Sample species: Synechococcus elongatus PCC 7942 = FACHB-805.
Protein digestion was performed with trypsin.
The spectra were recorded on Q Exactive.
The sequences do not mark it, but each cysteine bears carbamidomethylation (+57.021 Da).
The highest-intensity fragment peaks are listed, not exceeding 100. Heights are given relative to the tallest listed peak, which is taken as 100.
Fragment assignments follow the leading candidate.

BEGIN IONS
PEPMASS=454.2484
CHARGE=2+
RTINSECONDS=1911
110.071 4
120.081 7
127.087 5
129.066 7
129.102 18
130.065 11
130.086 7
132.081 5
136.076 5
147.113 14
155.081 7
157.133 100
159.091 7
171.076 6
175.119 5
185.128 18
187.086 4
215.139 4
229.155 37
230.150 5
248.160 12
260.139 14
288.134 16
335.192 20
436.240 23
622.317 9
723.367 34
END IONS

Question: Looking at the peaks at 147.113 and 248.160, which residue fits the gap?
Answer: The spacing of 101.047 matches threonine (T), whose residue mass is 101.048.

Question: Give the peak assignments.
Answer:
- y(1) +K, 147.113
- y(2) +T, 248.160
- y(3) +S, 335.192
- y(4) +T, 436.240
- y(5) +W, 622.317
- y(6) +T, 723.367
- b(2) +AI, 185.128
- y(1)-H2O, 129.102
- y(1)-NH3, 130.086
- y(2)-H2O, 230.150
- a(2), 157.133
- int(IT), 215.139
- int(TW-CO), 260.139
- int(TW), 288.134
- immonium W, 159.091

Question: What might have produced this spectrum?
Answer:
1. AITWTSTK, 99%

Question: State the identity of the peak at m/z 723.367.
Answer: At m/z 723.367: y(6), corresponding to the last 6 residues (TWTSTK), charge 1+.

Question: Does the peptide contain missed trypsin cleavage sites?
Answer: There are none.